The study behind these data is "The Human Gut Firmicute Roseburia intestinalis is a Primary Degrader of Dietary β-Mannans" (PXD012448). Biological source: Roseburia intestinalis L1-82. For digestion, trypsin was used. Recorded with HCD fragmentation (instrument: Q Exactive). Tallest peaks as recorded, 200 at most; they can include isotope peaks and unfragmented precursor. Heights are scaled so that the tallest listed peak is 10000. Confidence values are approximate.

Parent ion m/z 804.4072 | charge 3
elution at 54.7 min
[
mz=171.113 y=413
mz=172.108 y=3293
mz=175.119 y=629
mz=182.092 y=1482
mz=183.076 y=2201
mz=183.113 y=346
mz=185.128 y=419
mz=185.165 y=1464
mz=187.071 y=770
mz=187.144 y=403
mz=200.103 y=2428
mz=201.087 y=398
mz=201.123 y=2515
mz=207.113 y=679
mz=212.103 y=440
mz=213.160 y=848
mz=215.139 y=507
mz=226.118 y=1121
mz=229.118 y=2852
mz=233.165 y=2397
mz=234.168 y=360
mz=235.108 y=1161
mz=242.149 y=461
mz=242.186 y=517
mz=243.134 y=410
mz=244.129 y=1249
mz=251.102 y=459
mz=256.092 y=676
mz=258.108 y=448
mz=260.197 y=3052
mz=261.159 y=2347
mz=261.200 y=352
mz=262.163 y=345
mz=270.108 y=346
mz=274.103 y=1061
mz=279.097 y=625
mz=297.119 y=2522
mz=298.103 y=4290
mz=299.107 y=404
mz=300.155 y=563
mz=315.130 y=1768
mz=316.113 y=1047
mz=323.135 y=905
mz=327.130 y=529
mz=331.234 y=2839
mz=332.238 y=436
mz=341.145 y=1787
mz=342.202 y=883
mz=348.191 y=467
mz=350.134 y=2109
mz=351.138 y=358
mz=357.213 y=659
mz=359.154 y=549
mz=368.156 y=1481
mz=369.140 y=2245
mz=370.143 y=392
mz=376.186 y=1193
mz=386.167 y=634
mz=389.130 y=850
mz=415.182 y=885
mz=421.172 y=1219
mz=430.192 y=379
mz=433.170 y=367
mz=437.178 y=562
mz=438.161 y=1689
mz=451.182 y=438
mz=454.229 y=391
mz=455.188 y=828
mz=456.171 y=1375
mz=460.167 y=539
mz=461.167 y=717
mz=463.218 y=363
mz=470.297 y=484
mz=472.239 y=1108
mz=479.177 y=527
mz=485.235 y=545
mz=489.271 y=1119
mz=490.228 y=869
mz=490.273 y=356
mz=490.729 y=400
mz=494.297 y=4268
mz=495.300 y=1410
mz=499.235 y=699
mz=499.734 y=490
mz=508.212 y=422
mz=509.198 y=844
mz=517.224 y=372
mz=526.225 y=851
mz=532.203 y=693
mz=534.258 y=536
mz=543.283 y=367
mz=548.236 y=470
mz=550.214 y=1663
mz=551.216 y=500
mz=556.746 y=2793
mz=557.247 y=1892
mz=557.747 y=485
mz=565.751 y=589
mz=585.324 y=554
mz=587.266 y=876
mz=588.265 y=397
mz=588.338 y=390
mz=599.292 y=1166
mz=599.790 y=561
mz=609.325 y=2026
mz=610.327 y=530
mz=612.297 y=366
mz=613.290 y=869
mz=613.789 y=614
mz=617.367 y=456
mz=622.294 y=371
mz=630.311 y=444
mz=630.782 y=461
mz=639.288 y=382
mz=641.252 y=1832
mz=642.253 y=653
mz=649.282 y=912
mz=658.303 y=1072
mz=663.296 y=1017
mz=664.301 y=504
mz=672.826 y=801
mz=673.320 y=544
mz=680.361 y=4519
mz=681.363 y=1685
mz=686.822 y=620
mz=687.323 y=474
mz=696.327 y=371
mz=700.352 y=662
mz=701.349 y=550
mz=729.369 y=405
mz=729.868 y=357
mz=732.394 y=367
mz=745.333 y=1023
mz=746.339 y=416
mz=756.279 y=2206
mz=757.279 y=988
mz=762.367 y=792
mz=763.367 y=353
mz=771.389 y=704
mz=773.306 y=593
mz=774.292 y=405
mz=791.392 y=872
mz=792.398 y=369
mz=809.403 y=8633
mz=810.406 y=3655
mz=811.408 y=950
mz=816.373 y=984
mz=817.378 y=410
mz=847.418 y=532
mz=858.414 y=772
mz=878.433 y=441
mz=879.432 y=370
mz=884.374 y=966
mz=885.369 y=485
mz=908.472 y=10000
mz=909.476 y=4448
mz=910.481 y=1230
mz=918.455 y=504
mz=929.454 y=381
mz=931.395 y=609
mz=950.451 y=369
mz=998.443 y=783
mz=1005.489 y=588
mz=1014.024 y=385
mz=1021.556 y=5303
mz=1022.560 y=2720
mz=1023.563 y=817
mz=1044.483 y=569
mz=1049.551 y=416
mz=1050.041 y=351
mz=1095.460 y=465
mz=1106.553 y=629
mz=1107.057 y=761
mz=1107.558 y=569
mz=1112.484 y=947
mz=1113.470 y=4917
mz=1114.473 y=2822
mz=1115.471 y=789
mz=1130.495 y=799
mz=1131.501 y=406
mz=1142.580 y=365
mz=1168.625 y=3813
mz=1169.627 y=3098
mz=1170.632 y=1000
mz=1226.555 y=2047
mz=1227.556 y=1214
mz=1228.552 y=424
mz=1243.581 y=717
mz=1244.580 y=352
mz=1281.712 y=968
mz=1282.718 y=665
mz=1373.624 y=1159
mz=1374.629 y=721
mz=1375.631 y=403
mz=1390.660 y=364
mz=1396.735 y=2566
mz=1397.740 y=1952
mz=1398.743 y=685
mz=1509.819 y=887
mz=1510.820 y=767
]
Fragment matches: 260.20 is y2 +LK; 331.23 is y3 +A; 494.30 is y4 +Y; 609.33 is y5 +D; 680.36 is y6 +A; 809.40 is y7 +E; 908.47 is y8 +V; 1021.56 is y9 +L; 1168.63 is y10 +F; 1281.71 is y11 +I; 1396.74 is y12 +D; 1509.82 is y13 +I; 1106.55 is y20^2; 200.10 is b2 +QA; 315.13 is b3 +D; 386.17 is b4 +A; 774.29 is b8; 1130.50 is b11 +KID; 565.75 is b11^2; 1243.58 is b12 +I; 622.29 is b12^2; 1390.66 is b13 +F; 242.19 is y2-18; 791.39 is y7-18; 182.09 is b2-18; 183.08 is b2-17; 297.12 is b3-18; 298.10 is b3-17; 368.16 is b4-18; 369.14 is b4-17; 455.19 is b5-18; 456.17 is b5-17; 526.23 is b6-18; 641.25 is b7-18; 756.28 is b8-18; 884.37 is b9-18; 998.44 is b10-17; 499.24 is b10-18^2; 1112.48 is b11-18; 1113.47 is b11-17; 556.75 is b11-18^2; 1226.56 is b12-17; 613.29 is b12-18^2; 1373.62 is b13-17; 686.82 is b13-18^2; 950.45 is b18-18^2; 172.11 is a2; 185.13 is internal AL; 185.17 is internal LV-28; 187.07 is internal AD; 201.09 is internal EA; 201.12 is internal ID-28; 207.11 is internal YA-28; 213.16 is internal LV; 229.12 is internal ID; 233.17 is internal IF-28; 235.11 is internal YA; 244.13 is internal DK; 251.10 is internal DY-28; 256.09 is internal DAS-18; 258.11 is internal ADA; 261.16 is internal IF; 274.10 is internal DAS; 279.10 is internal DY; 300.16 is internal VEA; 316.11 is internal EAD; 342.20 is internal IDI; 348.19 is internal YAL; 350.13 is internal ADY; 357.21 is internal DKI; 359.15 is internal DDK; 376.19 is internal DIF; 389.13 is internal SADD; 415.18 is internal VEAD; 421.17 is internal ADYA; 430.19 is internal ADDK; 463.22 is internal DYAL; 470.30 is internal KIDI; 472.24 is internal DDKI; 479.18 is internal EADY; 489.27 is internal IDIF; 234.17 is internal IF-28 isotope; 261.20 is y2 isotope; 262.16 is internal IF isotope; 299.11 is b3-17 isotope; 332.24 is y3 isotope; 351.14 is internal ADY isotope; 370.14 is b4-17 isotope; 490.27 is internal IDIF isotope; 495.30 is y4 isotope; 499.73 is b10-18^2 isotope; 557.25 is b11-18^2 isotope; 557.75 is b11-18^2 2nd isotope; 610.33 is y5 isotope; 613.79 is b12-18^2 isotope; 642.25 is b7-18 isotope; 681.36 is y6 isotope; 687.32 is b13-18^2 isotope; 757.28 is b8-18 isotope; 792.40 is y7-18 isotope; 810.41 is y7 isotope; 811.41 is y7 2nd isotope; 885.37 is b9-18 isotope; 909.48 is y8 isotope; 910.48 is y8 2nd isotope; 1022.56 is y9 isotope; 1023.56 is y9 2nd isotope; 1107.06 is y20^2 isotope; 1107.56 is y20^2 2nd isotope; 1114.47 is b11-17 isotope; 1115.47 is b11-17 2nd isotope; 1131.50 is b11 isotope; 1169.63 is y10 isotope; 1170.63 is y10 2nd isotope; 1227.56 is b12-17 isotope; 1228.55 is b12-17 2nd isotope; 1244.58 is b12 isotope; 1282.72 is y11 isotope; 1374.63 is b13-17 isotope; 1375.63 is b13-17 2nd isotope; 1397.74 is y12 isotope; 1398.74 is y12 2nd isotope; 1510.82 is y13 isotope
Leading candidate: QADASADDKIDIFLVEADYALK
Assignment confidence: 99%
Modifications: none; Elemental formula: C107H167N25O38; Calculated monoisotopic mass: 2410.1904 Da; Mass error: +3.9 ppm; Explained intensity: 79%; Bonds covered: 16 of 21; Order taken from the database: Q1-A2, S5-D8, L21-K22